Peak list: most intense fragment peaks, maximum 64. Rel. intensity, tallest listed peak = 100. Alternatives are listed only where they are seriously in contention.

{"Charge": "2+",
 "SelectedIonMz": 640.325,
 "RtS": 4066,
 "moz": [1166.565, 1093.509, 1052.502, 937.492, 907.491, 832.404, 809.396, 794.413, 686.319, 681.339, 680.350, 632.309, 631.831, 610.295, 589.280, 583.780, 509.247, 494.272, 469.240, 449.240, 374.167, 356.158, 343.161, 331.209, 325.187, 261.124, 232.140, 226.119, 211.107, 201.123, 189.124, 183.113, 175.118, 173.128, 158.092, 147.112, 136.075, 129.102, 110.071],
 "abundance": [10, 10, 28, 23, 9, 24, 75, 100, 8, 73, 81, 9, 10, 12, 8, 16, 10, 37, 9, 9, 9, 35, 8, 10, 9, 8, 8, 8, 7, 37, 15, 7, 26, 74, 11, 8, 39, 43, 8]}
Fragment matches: 175.118 [y1+] | 232.140 [y2+] | 331.209 [y3+] | 494.272 [y4+] | 680.350 [y5+] | 809.396 [y6+] | 937.492 [y7+] | 469.240 [y7++] | 1052.502 [y8+] | 1166.565 [y9+] | 583.780 [y9++] | 343.161 [b3+] | 158.092 [y1-NH3+] | 211.107 [b2-NH3+] | 136.075 [imm Y]
Top hit: INDKEWYVGR, confident
Formula: C58H86N16O17; Calculated mass: 1278.6357 Da; Matched intensity: 42%; Cleavages seen: 9 of 9; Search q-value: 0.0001; Neutral mass: 1278.635 Da; Stretches of unproven order: none

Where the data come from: The proteins had been digested by trypsin. These spectra were measured on Q Exactive.